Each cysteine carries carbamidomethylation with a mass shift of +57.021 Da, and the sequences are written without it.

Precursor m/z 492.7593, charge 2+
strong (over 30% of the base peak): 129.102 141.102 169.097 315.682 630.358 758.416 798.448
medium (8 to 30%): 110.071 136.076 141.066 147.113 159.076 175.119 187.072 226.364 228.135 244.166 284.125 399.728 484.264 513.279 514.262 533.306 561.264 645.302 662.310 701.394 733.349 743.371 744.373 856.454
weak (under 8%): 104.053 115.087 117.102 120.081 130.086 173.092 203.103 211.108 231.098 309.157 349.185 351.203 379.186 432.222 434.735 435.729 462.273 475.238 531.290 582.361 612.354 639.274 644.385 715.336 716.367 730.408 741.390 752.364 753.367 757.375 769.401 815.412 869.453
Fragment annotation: y1 = 175.119, y3 = 349.185, y4 = 462.273, y5 = 533.306, y6 = 630.358, y6++ = 315.682, y7 = 701.394, y7++ = 351.203, y8 = 798.448, y8++ = 399.728, b2 = 187.072, b3 = 284.125, a2 = 159.076
ID: GEPAPALSSR (confidence 99%)
Precursor error: +0.4 ppm
Intensity explained: 39%
From protein: mRNA decay activator protein ZFP36L1 (ZFP36L1, Q07352)
Protein positions: 73-82
Species: Homo sapiens
Observed mass: 983.504 Da
Stretches of unproven order: G1-E2

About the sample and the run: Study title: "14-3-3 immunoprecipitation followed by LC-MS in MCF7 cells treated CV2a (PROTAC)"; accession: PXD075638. The sample was sourced from Homo sapiens. Sample details: strain: MCF7; material: cells; extract: pan-14-3-3 immunoprecipitation. The proteins were cleaved with trypsin. Measured on Orbitrap Exploris 480 (HCD).